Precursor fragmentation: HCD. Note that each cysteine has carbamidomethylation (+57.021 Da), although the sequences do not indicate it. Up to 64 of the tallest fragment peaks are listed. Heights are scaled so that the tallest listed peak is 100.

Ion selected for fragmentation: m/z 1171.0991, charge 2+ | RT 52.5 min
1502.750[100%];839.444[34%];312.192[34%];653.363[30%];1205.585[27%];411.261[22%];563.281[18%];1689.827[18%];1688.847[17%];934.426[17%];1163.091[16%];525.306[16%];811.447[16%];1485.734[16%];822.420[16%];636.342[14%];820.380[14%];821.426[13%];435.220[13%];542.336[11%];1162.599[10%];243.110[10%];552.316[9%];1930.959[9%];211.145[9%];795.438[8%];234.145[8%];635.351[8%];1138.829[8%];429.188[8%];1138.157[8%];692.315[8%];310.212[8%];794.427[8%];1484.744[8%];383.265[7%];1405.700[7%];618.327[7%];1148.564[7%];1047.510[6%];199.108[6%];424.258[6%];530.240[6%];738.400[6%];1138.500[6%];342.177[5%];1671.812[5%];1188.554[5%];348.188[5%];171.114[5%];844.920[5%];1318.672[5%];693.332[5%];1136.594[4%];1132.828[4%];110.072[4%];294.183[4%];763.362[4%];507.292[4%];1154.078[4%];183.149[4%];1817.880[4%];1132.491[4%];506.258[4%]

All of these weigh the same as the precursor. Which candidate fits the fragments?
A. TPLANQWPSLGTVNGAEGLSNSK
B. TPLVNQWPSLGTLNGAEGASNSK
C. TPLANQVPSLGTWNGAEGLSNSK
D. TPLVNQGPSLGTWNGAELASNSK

The peptide is TPLVNQWPSLGTLNGAEGASNSK (B).

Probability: 0.99
Fragment annotation: 234.15 -> y2, 348.19 -> y3, 435.22 -> y4, 506.26 -> y5, 563.28 -> y6, 692.32 -> y7, 763.36 -> y8, 820.38 -> y9, 934.43 -> y10, 1047.51 -> y11, 1148.56 -> y12, 1205.59 -> y13, 1318.67 -> y14, 1405.70 -> y15, 1502.75 -> y16, 1688.85 -> y17, 844.92 -> y17^2+, 199.11 -> b2, 312.19 -> b3, 411.26 -> b4, 525.31 -> b5, 653.36 -> b6, 839.44 -> b7, 1188.55 -> y13-NH3, 1484.74 -> y16-H2O, 1485.73 -> y16-NH3, 1671.81 -> y17-NH3, 294.18 -> b3-H2O, 507.29 -> b5-H2O, 635.35 -> b6-H2O, 636.34 -> b6-NH3, 821.43 -> b7-H2O, 822.42 -> b7-NH3, 171.11 -> a2, 383.27 -> a4, 811.45 -> a7, 1162.60 -> parent-NH3^2+, 183.15 -> int(PL-CO), 211.15 -> int(PL), 243.11 -> int(NQ), 310.21 -> int(PLV), 342.18 -> int(VNQ), 424.26 -> int(PLVN), 429.19 -> int(NQW), 552.32 -> int(PLVNQ), 738.40 -> int(PLVNQW), 1163.09 -> parent-NH3^2+ isotope